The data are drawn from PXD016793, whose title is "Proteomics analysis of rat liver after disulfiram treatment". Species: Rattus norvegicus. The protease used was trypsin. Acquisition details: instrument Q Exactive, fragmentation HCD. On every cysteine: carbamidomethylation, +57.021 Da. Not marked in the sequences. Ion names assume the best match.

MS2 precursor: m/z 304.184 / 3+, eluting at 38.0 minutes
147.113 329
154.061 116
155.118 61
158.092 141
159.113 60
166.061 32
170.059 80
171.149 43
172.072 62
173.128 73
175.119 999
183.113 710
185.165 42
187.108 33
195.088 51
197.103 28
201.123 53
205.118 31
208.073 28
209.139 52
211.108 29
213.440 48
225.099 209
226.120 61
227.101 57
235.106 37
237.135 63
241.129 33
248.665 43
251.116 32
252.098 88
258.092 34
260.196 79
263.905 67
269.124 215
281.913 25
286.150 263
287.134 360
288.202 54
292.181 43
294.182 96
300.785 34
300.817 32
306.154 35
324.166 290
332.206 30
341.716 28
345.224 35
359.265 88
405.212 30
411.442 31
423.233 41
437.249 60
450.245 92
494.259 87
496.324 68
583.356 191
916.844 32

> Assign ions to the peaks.
- 147.113: y1
- 260.196: y2
- 359.265: y3
- 496.324: y4
- 248.665: y4++
- 583.356: y5
- 292.181: y5++
- 341.716: y6++
- 211.108: b2-H2O
- 201.123: a2

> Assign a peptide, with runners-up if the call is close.
* EVVSHVIK, probability 0.99

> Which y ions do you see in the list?
y1, y2, y3, y4, y5 and y6.

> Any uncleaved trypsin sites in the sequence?
No missed sites.

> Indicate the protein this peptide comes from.
4-hydroxyphenylpyruvate dioxygenase (Hpd, P32755), residues 56 to 63.